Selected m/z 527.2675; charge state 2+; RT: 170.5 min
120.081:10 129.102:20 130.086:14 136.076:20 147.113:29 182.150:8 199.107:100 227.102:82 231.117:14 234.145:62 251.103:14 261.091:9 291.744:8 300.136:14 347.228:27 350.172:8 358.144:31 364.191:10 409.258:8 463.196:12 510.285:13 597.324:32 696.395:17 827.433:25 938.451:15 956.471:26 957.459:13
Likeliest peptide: PEMVSYLSK
Estimated confidence: 99%
PTMs: none
Chemical formula: C47H76N10O15S
Intensity explained: 87%
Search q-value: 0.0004
Protein match: Probable 2-keto-4-pentenoate hydratase / 2-oxohepta-3-ene-1,7-dioic acid hydratase (Catechol pathway) oxidoreductase protein (Rmet_0279, Q1LRR1)
Location: 216-224
Protein's organism: Cupriavidus metallidurans
Cleavage: one end was not made by the enzyme
Order taken from the database: none
Annotation: y(1) (147.113); y(2) (234.145); y(3) (347.228); y(4) (510.285); y(5) (597.324); y(6) (696.395); y(7) (827.433); y(8) (956.471); b(2) (227.102); b(3) (358.144); y(1)-H2O (129.102); y(1)-NH3 (130.086); y(8)-H2O (938.451); a(2) (199.107); internal MV (231.117); internal SY (251.103); internal EM (261.091); internal VSY (350.172); Imm-Y (136.076)

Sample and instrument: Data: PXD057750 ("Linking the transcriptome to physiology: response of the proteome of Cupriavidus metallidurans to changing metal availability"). The sample comes from Cupriavidus metallidurans CH34. The sample: medium: Tris-buffered mineral salt medium with sodium gluconate. The sample was digested using trypsin. For these measurements the instrument was Orbitrap Exploris 480 and fragmentation was done by HCD.